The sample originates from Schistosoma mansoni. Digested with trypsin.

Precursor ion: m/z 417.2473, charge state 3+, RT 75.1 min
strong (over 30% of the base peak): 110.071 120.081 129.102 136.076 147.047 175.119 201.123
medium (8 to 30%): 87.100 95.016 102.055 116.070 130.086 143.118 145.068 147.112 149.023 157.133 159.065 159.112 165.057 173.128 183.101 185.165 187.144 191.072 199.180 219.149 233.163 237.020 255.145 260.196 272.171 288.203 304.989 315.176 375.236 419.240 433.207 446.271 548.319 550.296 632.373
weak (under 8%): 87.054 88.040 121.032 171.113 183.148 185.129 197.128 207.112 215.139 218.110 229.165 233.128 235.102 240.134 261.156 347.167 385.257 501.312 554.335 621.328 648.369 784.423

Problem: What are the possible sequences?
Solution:
* KQFTLSVASIR [high]

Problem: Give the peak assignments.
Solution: b2-18^2 120.081, y1 175.119, a2 229.165, b2-17 240.134, y2 288.203, y3 375.236, y4 446.271, y6 632.373

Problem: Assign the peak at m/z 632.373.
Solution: At m/z 632.373 the ion is y6, which denotes the last 6 residues (SVASIR), charge 1+.

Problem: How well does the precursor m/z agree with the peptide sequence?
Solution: By calculation the m/z is 417.2470, which means an error of +0.8 ppm.

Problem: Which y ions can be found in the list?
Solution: y1, y2, y3, y4 and y6.

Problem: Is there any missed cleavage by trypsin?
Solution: The chain stayed uncut after K1, which makes 1.